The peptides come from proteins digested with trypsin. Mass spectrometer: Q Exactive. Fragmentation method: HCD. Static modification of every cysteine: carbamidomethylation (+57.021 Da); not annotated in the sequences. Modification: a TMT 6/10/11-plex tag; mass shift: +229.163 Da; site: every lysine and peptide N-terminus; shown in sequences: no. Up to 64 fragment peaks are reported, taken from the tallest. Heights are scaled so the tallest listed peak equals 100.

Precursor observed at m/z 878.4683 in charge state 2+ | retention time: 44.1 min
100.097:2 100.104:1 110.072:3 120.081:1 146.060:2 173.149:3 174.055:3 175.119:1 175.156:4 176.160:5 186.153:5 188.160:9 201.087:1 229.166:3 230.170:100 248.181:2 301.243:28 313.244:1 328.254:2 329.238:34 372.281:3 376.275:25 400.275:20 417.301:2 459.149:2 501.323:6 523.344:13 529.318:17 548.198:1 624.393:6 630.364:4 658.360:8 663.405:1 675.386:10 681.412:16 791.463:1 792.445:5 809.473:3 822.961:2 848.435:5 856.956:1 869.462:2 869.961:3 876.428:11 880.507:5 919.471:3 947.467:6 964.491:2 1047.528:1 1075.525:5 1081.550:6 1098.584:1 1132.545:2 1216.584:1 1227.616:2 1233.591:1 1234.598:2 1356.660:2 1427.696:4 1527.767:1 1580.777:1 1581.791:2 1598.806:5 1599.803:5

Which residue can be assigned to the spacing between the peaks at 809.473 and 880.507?
The separation is 71.034, consistent with alanine (A) at residue mass 71.037.

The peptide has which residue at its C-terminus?
It is lysine (K).

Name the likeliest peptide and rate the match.
VAEEW[Dioxidation]AQGTFK - highly likely

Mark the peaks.
immonium F = 120.081; internal-AE = 201.087; cleaved tag = 230.170; a1 = 301.243; b1 = 329.238; a2 = 372.281; y1 = 376.275; b2 = 400.275; a3 = 501.323; y2 = 523.344; b3 = 529.318; internal-AEEW[Dioxidation] = 548.198; y3 = 624.393; a4 = 630.364; b4 = 658.360; y4-H2O = 663.405; y4 = 681.412; y5-H2O = 791.463; y5-NH3 = 792.445; y5 = 809.473; a5 = 848.435; precursor-H2O++ = 869.462; precursor-NH3++ = 869.961; b5 = 876.428; y6 = 880.507; a6 = 919.471; b6 = 947.467; a7 = 1047.528; b7 = 1075.525; y7-NH3 = 1081.550; y7 = 1098.584; b8 = 1132.545; y8 = 1227.616; b9 = 1233.591; b9 isotope = 1234.598; y9 = 1356.660; y10 = 1427.696

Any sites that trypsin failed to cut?
There are none.